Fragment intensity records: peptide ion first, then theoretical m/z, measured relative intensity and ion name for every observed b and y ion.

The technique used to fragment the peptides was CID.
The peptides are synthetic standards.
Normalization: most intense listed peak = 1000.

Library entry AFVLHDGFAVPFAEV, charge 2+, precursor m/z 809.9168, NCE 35
318.181 10 = b3
562.287 700 = y5
661.356 50 = y6
686.856 30 = b13²⁺
732.393 10 = y7
751.377 130 = b14²⁺
887.441 30 = b8
958.478 60 = b9
1057.547 1000 = b10
1301.652 20 = y12
1372.705 30 = b13

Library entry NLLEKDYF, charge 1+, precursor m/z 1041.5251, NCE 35
329.150 10 = y2
341.218 80 = b3
470.261 150 = b4
572.271 230 = y4
598.356 60 = b5
701.314 250 = y5
713.383 580 = b6
814.398 170 = y6
876.446 1000 = b7
927.482 30 = y7

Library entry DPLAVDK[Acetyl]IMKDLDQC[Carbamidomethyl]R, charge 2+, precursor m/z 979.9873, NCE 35
326.171 10 = b3
397.208 40 = b4
463.208 170 = y3
496.277 40 = b5
578.235 30 = y4
611.304 20 = b6
674.839 70 = y10²⁺
691.319 160 = y5
732.353 20 = y11²⁺
781.409 100 = b7
806.346 140 = y6
817.405 90 = y13²⁺
873.948 90 = y14²⁺
892.932 10 = b15²⁺
894.493 100 = b8
922.474 1000 = y15²⁺
934.441 110 = y7
1025.534 40 = b9
1065.482 180 = y8
1153.629 20 = b10
1178.566 90 = y9
1268.656 100 = b11
1348.671 100 = y10
1381.740 80 = b12
1463.698 90 = y11
1496.766 140 = b13
1562.766 40 = y12
1633.804 20 = y13
1784.856 10 = b15

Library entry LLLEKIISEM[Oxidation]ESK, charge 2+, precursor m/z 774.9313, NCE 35
227.175 45 = b2
340.259 45 = b3
363.652 91 = y6²⁺
469.302 273 = b4
510.223 227 = y4
540.784 91 = y9²⁺
593.841 91 = b10²⁺
597.397 227 = b5
605.305 91 = y10²⁺
639.265 182 = y5
661.847 864 = y11²⁺
710.481 500 = b6
718.389 227 = y12²⁺
726.297 955 = y6
823.565 636 = b7
839.382 864 = y7
910.597 136 = b8
952.466 1000 = y8
1039.640 182 = b9
1080.561 500 = y9
1186.675 91 = b10
1209.603 182 = y10
1315.718 182 = b11
1322.687 136 = y11
1402.750 91 = b12